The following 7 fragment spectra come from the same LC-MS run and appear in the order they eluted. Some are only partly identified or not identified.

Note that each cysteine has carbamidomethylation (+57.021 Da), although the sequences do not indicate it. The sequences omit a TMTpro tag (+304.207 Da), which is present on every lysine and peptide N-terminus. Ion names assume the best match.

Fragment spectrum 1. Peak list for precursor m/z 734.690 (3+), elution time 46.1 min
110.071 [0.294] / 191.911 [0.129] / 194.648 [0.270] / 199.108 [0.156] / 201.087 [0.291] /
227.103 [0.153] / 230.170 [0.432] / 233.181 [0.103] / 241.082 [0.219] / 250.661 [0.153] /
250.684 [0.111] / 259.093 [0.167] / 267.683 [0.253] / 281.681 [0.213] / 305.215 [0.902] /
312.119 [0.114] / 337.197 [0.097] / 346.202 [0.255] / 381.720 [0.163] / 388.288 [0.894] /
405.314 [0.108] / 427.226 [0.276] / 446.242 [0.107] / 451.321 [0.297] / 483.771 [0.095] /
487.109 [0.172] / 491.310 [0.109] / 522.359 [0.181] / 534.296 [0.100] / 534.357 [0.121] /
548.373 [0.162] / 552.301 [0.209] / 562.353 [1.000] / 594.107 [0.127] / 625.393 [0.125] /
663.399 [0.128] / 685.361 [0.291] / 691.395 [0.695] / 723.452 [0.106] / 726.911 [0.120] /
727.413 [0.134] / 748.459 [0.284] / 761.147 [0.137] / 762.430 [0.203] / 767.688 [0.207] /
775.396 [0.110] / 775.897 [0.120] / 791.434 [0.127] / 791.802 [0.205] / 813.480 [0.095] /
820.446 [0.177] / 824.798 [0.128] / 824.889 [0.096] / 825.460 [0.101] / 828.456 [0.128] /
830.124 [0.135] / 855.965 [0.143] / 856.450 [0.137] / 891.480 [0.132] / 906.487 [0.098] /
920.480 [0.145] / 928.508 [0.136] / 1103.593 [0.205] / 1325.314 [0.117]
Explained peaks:
685.361 b(4)
427.226 b(6)^2
483.771 b(7)^2
1103.593 b(8)
552.301 b(8)^2
110.071 imm. H
305.215 intact tag
Peptide matches:
1) EGGHPALHPPPELCSQGD [0.35]
Precursor neutral mass: 2201.048 Da

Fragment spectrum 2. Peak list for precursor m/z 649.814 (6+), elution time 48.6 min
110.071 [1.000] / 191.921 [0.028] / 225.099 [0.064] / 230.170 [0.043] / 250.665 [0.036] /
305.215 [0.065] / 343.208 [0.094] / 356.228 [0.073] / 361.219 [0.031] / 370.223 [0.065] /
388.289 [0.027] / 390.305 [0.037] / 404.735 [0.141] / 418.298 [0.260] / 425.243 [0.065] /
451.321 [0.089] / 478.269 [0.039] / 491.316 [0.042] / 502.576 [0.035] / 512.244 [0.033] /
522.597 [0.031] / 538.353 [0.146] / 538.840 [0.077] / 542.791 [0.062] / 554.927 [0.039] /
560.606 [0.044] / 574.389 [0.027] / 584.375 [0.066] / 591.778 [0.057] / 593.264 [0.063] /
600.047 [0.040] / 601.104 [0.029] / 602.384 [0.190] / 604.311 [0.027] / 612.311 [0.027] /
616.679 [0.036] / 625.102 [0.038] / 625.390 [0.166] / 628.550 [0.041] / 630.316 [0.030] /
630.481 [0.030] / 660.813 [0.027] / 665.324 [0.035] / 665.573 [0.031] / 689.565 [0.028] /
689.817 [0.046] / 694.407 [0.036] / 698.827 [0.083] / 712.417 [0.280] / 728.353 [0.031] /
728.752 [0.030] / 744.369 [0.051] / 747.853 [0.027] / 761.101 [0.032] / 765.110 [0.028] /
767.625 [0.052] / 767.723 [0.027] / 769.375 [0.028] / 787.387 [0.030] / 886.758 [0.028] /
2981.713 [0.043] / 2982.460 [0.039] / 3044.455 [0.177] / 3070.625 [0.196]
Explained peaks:
451.321 y(1)
538.353 y(2)
625.390 y(3)
712.417 y(4)
425.243 y(5)^2
744.369 y(15)^3
787.387 y(16)^3
418.298 b(1)
602.384 b(3)
370.223 b(4)^2
591.778 b(7)^2
698.827 b(9)^2
554.927 b(11)^3
593.264 b(12)^3
694.407 y(4)-H2O
584.375 b(3)-H2O
361.219 b(4)-H2O^2
404.735 b(5)-H3PO4^2
478.269 b(6)-H3PO4^2
542.791 b(7)-H3PO4^2
689.817 b(9)-H2O^2
390.305 a(1)
574.389 a(3)
225.099 SH internal
110.071 imm. H
305.215 intact tag
Peptide matches:
1) LPSHS(+79.97)FEVDHEDADKDEDTTSHSSSK with an M+1 precursor [0.80]
2) LPS(+79.97)HSFEVDHEDADKDEDTTSHSSSK with an M+1 precursor [0.15]
Precursor neutral mass: 3892.840 Da (M+1 peak)

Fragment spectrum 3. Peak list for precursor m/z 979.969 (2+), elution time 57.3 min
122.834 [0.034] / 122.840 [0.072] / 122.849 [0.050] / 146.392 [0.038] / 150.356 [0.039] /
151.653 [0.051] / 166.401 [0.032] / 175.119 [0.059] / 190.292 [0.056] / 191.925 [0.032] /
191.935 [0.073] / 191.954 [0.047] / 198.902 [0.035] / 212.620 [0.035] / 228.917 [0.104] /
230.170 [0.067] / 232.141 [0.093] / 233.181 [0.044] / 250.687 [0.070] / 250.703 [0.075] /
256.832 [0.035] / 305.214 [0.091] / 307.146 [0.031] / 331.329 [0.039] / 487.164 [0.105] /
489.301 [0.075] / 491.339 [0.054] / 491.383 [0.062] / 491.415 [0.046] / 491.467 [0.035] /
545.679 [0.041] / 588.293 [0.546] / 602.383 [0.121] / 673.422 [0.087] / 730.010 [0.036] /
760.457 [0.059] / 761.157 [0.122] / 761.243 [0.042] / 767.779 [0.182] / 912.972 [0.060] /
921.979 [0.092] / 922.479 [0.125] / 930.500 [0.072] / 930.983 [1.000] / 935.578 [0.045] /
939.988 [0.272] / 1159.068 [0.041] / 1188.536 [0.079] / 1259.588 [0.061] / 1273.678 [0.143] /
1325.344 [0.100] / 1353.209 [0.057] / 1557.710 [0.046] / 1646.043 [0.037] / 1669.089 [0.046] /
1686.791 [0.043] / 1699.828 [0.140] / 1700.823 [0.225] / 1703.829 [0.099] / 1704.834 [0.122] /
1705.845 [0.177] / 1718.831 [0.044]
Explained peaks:
175.119 y(1)
232.141 y(2)
588.293 y(5)
489.301 b(2)
602.383 b(3)
673.422 b(4)
760.457 b(5)
1188.536 y(12)-H3PO4
1259.588 y(13)-H3PO4
1273.678 b(11)-H3PO4
930.983 precursor-H3PO4^2
305.214 intact tag
Peptide matches:
1) PSLASQTSAGS(+79.97)PCVGR [0.75]
2) PSLASQTS(+79.97)AGSPCVGR [0.05]
3) PSLASQT(+79.97)SAGSPCVGR [0.05]
Precursor neutral mass: 1957.923 Da

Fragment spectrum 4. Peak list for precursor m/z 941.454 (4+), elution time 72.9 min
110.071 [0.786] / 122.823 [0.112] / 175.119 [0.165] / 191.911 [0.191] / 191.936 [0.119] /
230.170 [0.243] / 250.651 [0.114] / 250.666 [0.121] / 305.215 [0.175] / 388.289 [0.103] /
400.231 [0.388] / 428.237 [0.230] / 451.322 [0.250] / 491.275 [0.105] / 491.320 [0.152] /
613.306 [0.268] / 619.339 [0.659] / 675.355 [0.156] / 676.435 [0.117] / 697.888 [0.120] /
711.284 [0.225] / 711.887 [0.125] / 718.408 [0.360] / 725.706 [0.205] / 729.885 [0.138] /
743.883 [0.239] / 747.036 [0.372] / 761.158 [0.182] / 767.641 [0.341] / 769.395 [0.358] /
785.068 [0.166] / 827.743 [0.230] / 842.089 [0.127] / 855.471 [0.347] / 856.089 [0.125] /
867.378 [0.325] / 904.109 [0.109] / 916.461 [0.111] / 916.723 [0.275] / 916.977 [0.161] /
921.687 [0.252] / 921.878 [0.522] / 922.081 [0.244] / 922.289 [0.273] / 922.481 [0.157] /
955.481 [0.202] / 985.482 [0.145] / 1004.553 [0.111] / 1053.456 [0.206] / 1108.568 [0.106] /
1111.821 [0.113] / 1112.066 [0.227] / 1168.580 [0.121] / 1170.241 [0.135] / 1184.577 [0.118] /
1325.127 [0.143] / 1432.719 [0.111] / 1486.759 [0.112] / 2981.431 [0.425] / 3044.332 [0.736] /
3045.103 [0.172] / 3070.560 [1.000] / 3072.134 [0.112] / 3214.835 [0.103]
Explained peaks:
175.119 y(1)
400.231 y(3)
711.284 y(6)
867.378 y(8)
1053.456 y(9)
619.339 b(4)
718.408 b(5)
855.471 b(6)
428.237 b(6)^2
675.355 b(10)^2
1486.759 b(11)
743.883 b(11)^2
747.036 b(18)^3
827.743 b(20)^3
904.109 b(22)^3
613.306 y(6)-H3PO4
769.395 y(8)-H3PO4
955.481 y(9)-H3PO4
1184.577 y(11)-H3PO4
110.071 imm. H
305.215 intact tag
Peptide matches:
1) AAGDVHPIM(+15.99)HHPPSQIDDLETQWGVGSS(+79.97)PQR [0.80]
2) AAGDVHPIM(+15.99)HHPPSQIDDLETQWGVGS(+79.97)SPQR [0.05]
Precursor neutral mass: 3761.787 Da

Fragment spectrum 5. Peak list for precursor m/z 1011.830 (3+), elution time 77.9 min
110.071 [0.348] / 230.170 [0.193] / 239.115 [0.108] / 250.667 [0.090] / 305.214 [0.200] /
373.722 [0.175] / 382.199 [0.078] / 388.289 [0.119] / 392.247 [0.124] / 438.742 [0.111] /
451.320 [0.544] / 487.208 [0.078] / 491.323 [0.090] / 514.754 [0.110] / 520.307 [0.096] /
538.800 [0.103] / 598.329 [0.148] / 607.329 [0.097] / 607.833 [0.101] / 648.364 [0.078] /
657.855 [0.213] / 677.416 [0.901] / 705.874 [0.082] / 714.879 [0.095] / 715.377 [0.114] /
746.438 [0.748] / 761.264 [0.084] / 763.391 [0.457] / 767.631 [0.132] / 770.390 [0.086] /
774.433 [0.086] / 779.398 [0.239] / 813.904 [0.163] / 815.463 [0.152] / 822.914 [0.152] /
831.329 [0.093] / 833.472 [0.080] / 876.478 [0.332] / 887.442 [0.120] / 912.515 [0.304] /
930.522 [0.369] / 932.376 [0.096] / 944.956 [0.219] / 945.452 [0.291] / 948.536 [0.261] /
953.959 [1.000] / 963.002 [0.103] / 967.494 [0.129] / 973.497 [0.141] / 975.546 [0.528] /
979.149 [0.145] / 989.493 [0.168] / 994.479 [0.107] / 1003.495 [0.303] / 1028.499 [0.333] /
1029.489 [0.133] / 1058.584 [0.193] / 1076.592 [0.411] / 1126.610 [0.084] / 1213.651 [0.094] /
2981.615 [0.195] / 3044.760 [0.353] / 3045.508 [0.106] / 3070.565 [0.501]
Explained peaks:
451.320 y(1)
677.416 y(3)
1028.499 y(6)
514.754 y(6)^2
392.247 b(1)
520.307 b(2)
648.364 b(3)
763.391 b(4)
876.478 b(5)
975.546 b(6)
1076.592 b(7)
1213.651 b(8)
607.329 b(8)^2
657.855 b(9)^2
714.879 b(10)^2
779.398 b(11)^2
822.914 b(12)^2
953.959 b(14)^2
1003.495 b(15)^2
746.438 y(4)-H3PO4
373.722 y(4)-H3PO4^2
833.472 y(5)-H3PO4
930.522 y(6)-H3PO4
1058.584 b(7)-H2O
598.329 b(8)-H2O^2
705.874 b(10)-H2O^2
770.390 b(11)-H2O^2
813.904 b(12)-H2O^2
887.442 b(13)-H2O^2
944.956 b(14)-H2O^2
945.452 b(14)-NH3^2
239.115 TH internal
110.071 imm. H
305.214 intact tag
607.833 b(8)^2 isotope
715.377 b(10)^2 isotope
Peptide matches:
1) SQQDLVTHTNESFDVPSS(+79.97)PEK [0.99]
Modifications: phosphorylation on S18
Theoretical neutral mass: 3032.4625 Da
Precursor neutral mass: 3032.468 Da
Order taken from the database: F13-D14, P16-S18, P19-E20

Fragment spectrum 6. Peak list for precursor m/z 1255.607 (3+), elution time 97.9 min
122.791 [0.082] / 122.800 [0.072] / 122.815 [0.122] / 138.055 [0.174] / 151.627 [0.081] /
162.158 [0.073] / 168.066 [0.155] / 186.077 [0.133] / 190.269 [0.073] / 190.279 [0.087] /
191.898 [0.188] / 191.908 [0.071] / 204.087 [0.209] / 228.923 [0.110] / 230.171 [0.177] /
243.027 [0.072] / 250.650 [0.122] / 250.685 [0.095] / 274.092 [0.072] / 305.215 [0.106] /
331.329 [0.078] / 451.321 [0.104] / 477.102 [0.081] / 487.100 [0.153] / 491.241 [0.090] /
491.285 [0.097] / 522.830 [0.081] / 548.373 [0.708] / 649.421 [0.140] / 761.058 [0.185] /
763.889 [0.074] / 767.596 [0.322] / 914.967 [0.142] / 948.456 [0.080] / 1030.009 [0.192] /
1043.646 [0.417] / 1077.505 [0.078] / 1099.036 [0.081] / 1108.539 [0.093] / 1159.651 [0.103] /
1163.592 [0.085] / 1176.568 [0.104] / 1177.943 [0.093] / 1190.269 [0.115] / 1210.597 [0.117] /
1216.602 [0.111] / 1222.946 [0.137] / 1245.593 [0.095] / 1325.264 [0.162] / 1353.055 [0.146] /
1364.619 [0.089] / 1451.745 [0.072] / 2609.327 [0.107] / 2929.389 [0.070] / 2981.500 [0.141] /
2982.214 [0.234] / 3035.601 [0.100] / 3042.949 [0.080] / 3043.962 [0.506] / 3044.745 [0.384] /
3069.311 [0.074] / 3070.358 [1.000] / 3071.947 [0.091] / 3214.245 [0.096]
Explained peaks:
451.321 y(1)
548.373 y(2)
649.421 y(3)
1043.646 y(7)
1451.745 y(11)
948.456 b(6)
1077.505 b(7)
914.967 b(11)^2
1030.009 b(13)^2
305.215 intact tag
Peptide matches:
1) NEEAAEEGFKDTESS(+79.97)PGSS(+79.97)PPSLTPK with an M+1 precursor [0.60]
2) NEEAAEEGFKDTESS(+79.97)PGS(+79.97)SPPSLTPK with an M+1 precursor [0.10]
3) NEEAAEEGFKDTES(+79.97)SPGSS(+79.97)PPSLTPK with an M+1 precursor [0.10]
Precursor neutral mass: 3763.799 Da (M+1 peak)

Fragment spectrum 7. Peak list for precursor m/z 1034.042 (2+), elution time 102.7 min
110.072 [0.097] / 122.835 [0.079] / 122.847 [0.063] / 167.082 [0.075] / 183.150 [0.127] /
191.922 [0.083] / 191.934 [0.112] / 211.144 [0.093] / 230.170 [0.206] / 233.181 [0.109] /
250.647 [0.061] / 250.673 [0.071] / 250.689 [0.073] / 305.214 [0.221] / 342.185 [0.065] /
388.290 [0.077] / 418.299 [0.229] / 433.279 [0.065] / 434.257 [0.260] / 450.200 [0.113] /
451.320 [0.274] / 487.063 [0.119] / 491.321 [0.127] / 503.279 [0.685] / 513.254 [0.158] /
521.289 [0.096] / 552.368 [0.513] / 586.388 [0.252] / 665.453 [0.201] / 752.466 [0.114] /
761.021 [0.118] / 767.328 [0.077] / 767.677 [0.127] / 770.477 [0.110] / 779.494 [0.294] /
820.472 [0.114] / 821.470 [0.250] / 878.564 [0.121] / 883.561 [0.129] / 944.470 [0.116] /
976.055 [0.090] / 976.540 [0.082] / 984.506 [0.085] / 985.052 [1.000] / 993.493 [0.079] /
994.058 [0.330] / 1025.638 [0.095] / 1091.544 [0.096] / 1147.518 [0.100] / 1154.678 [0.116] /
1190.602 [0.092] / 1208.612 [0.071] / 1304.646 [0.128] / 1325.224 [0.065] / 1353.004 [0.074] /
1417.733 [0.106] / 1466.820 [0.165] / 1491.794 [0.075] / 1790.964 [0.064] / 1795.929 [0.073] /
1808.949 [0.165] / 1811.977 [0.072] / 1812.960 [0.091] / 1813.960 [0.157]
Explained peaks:
451.320 y(1)
552.368 y(2)
665.453 y(3)
779.494 y(4)
878.564 y(5)
1025.638 y(6)
1154.678 y(7)
1466.820 y(10)
434.257 b(1)
503.279 b(2)-H3PO4
767.328 b(4)-H2O
944.470 b(6)-H3PO4
1091.544 b(7)-H3PO4
1190.602 b(8)-H3PO4
1304.646 b(9)-H3PO4
1417.733 b(10)-H3PO4
985.052 precursor-H3PO4^2
305.214 intact tag
Peptide matches:
1) ES(+79.97)PSQEFVNITK [0.95]
Modifications: phosphorylation on S2
Theoretical neutral mass: 2066.0582 Da
Precursor neutral mass: 2066.069 Da
Order taken from the database: P3-Q5

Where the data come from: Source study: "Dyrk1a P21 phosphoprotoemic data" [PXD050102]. Sample origin: Mus musculus. Conditions of this sample: material: whole brain; time: postnatal day 21; extract: phosphopeptide immunoaffinity enrichment. The proteins had been digested by trypsin. Mass spectrometer: Orbitrap Fusion. Fragmentation method: HCD.